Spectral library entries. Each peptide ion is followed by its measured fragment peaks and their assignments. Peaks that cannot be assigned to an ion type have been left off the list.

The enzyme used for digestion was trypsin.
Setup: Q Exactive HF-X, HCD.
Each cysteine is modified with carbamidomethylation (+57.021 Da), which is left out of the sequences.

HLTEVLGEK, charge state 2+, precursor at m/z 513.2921
102.056	188	imm(E)
110.073	999	imm(H)
129.104	771	y1-H2O
130.088	429	y1-NH3
147.115	759	y1
223.158	885	a2
251.154	905	b2
333.182	276	y3
342.206	214	internal-EVL
446.267	158	y4
580.319	191	b5
674.379	139	y6
775.430	873	y7
888.518	378	y8
Probability correct: 99%

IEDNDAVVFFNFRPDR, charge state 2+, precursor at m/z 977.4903
112.089	43	imm(R-NH3)
175.121	763	y1
213.090	32	internal-PD
215.142	55	a2
243.138	69	b2
301.118	37	internal-NDA
358.165	35	b3
387.204	235	y3
400.189	31	internal-NDAV
416.149	33	internal-DNDA
549.783	33	y8 2+
587.239	53	b5
599.323	60	y9 2+
641.249	37	b6-NH3
648.856	49	y10 2+
658.271	47	b6
684.374	999	y11 2+
733.381	30	y12-NH3 2+
740.311	34	b7-NH3
741.891	42	y12 2+
757.349	51	b7
787.388	46	y6-NH3
790.396	46	y13-NH3 2+
798.911	764	y13 2+
804.416	30	y6
856.423	281	y14 2+
934.468	81	y7-NH3
951.485	32	y7
968.488	85	p-H2O 2+
968.981	329	p-NH3 2+
1081.538	145	y8-NH3
1098.563	51	y8
1180.611	143	y9-NH3
1197.624	45	y9
1279.675	46	y10-NH3
1567.766	52	b13
1568.774	56	b13 iso1
1779.872	130	b15
Probability correct: 99%

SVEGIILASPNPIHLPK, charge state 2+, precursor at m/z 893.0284
110.073	383	imm(H)
129.104	367	y1-H2O
130.088	153	y1-NH3
147.115	360	y1
159.115	300	a2
169.099	146	b2-H2O
187.111	432	b2
199.183	163	internal-II-CO
212.106	280	internal-PN
227.179	171	internal-II
244.169	584	y2
300.159	257	internal-EGI
355.165	333	b4-H2O
357.254	215	y3
373.177	682	b4
413.245	164	internal-EGII
458.268	454	a5
468.252	720	b5-H2O
486.263	658	b5
494.317	256	y4
581.340	417	b6-H2O
599.347	285	b6
650.401	237	y12 2+
672.395	262	internal-PNPIHL
704.455	212	y6
915.555	862	y8
1002.590	842	y9
1073.626	999	y10
1186.710	922	y11
1299.800	789	y12
1541.878	163	b15
Probability correct: 99%

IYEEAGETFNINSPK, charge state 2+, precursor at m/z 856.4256
102.057	31	imm(E)
129.104	37	y1-H2O
136.078	497	imm(Y)
147.115	43	y1
187.074	49	internal-GE
201.089	37	internal-EA
226.158	28	y2-H2O
231.100	52	internal-ET
241.085	69	internal-EE-H2O
244.169	230	y2
249.163	999	a2
258.112	52	internal-EAG
259.096	171	internal-EE
265.122	106	internal-YE-CO
277.159	688	b2
293.117	321	internal-YE
312.123	92	internal-EEA-H2O
314.176	32	y3-NH3
330.134	165	internal-EEA
331.202	173	y3
378.209	29	a3
387.156	33	internal-EEAG
406.203	276	b3
422.162	222	internal-YEE
428.221	36	y4-NH3
445.247	257	y4
493.200	214	internal-YEEA
507.251	40	a4
535.245	147	b4
558.334	111	y5
578.293	56	a5
606.287	45	b5
672.377	203	y6
819.448	242	y7
847.420	35	p-H2O 2+
920.496	444	y8
1049.542	176	y9
1088.551	58	y10-H2O
1106.563	847	y10
1159.591	34	y11-H2O
1160.577	30	y11-NH3
1177.600	503	y11
1288.631	41	y12-H2O
1306.645	315	y12
1417.675	53	y13-H2O
1435.688	300	y13
1598.743	29	y14
Probability correct: 99%